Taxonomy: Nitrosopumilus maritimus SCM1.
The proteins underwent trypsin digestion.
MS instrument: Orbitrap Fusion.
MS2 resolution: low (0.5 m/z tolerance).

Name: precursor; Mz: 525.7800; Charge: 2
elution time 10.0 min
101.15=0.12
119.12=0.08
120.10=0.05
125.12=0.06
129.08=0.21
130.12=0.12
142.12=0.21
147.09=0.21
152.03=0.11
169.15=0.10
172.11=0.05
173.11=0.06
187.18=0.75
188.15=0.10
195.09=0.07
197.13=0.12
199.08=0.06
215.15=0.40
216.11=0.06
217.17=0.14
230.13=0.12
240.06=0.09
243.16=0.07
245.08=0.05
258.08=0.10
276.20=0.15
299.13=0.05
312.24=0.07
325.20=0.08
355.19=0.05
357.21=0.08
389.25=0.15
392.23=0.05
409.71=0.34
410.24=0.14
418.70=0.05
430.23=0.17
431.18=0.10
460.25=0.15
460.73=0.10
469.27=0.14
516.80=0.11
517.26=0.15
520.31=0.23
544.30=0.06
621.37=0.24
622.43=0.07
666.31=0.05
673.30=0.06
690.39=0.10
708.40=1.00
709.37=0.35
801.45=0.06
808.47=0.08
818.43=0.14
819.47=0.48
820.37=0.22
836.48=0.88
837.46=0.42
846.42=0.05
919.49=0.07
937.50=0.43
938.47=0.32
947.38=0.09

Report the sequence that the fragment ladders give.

In neutral form, the 2+ precursor at m/z 525.7800 has a mass of 1049.545 Da.

y-ion ladder, read starting at the C-terminus, from H2O plus a proton (19.018):
y1 147.09: +128.07 = K/Q
y2 276.20: +129.11 = E
y3 389.25: +113.05 = L/I
y4 520.31: +131.06 = M
y5 621.37: +101.06 = T
y6 708.40: +87.03 = S
y7 836.48: +128.08 = K/Q
y8 937.50: +101.02 = T
Remainder from the last y ion to MH+: 113.05 = L/I

Take a proton (1.007) as the start and read the b series from the N-terminus:
b2 215.15: +214.14 = maybe D + V, or L/I + T; order not shown
b4 430.23: +215.08 = maybe K/Q + S, or N + T; order not shown

Match = LTQSTMLEK, mass (calc.) = 1049.543 Da. The mass differences alone cannot distinguish L from I or K from Q.

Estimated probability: 99%
Assigned peaks:
- y1-H2O, 129.08
- y1, 147.09
- a2, 187.18
- b2-H2O, 197.13
- b2, 215.15
- y2-H2O, 258.08
- y2, 276.20
- b3-H2O, 325.20
- y3, 389.25
- y7++, 418.70
- b4, 430.23
- y8++, 469.27
- p-H2O++, 516.80
- y4, 520.31
- y5, 621.37
- y5 iso1, 622.43
- y6-H2O, 690.39
- y6, 708.40
- y6 iso1, 709.37
- y7-H2O, 818.43
- y7-NH3, 819.47
- y7-NH3 iso1, 820.37
- y7, 836.48
- y7 iso1, 837.46
- y8-H2O, 919.49
- y8, 937.50
- y8 iso1, 938.47